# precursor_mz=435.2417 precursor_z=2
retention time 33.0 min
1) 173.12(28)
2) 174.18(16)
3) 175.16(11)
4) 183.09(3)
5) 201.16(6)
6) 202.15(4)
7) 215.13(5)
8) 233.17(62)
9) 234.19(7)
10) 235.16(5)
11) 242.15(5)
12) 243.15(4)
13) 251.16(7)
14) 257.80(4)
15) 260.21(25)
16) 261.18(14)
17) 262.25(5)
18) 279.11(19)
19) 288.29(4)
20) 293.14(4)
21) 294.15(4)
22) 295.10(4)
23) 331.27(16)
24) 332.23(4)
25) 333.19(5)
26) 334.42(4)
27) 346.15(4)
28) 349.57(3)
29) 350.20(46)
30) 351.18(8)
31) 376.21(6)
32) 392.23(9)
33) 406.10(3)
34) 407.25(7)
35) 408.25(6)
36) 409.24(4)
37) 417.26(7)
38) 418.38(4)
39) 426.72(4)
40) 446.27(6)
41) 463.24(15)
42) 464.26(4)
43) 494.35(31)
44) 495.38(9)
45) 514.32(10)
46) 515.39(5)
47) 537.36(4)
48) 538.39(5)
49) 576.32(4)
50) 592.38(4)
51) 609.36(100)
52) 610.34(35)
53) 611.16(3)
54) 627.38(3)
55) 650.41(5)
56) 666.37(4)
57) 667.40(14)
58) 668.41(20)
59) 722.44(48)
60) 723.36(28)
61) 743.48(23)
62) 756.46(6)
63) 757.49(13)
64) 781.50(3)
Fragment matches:
a2	233.17
y2	260.21
b2	261.18
y3	331.27
b3	376.21
y4	494.35
y4 M+1	495.38
y5	609.36
y6	722.44
Candidate: FLDYALK (moderate); alternatively LFDSFLK (very low)
The fragments do not clearly separate these candidates.

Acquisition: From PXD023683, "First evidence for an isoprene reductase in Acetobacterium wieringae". Sample conditions: organism: enrichment culture (Acetobacterium wieringae and Comamonas sp.); material: cells; medium: H2/bicarbonate minimal medium; treatment: no isoprene; time: 10 days. Protease: trypsin. Acquired on Orbitrap Fusion Lumos with HCD. MS2 resolution: low (0.5 m/z tolerance).